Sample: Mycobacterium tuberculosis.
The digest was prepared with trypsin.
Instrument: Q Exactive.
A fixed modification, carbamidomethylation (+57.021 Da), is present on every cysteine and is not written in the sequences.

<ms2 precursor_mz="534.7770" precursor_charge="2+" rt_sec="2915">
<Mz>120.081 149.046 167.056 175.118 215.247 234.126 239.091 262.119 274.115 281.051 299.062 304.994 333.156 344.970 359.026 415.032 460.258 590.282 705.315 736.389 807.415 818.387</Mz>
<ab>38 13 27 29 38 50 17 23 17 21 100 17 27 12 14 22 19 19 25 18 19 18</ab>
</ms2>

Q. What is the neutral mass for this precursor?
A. Take the m/z, subtract 1.00728, multiply what remains by 2, and you get 1067.539 Da.

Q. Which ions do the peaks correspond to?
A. {"y1 +R": 175.118, "y4 +IGD": 460.258, "y6 +YL": 736.389, "b2 +NF": 262.119, "b3 +A": 333.156, "a2": 234.126, "Imm-F": 120.081}

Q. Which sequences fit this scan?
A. NFAYLIGDR
Confidence: confident
Alternatives: none

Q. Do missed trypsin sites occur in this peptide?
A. None were missed.

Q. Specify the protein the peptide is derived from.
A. Glyoxalase (baeB, A0A655ANA3), residues 29 to 37 (shared; other genes: 1).